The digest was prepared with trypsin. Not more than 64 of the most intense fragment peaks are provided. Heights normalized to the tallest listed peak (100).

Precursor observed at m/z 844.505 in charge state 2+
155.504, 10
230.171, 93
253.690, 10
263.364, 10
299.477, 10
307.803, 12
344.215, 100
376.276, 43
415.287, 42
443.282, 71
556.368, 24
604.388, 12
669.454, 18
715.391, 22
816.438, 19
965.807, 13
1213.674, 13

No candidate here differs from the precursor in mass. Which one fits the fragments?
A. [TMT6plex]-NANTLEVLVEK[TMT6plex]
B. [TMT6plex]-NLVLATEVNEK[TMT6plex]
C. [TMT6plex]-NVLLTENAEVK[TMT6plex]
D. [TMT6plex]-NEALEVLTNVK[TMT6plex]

[TMT6plex]-NVLLTENAEVK[TMT6plex], labeled C. Matched b and y ions stand at 3 for A, 4 for B, 7 for C and 3 for D.

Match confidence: almost certain
Annotation:
- 344.22: b1+
- 230.17: whole tag
- 443.28: b2+
- 376.28: y1+
- 415.29: a2+
- 556.37: b3+
- 669.45: b4+
- 1213.67: b9+
- 604.39: y3+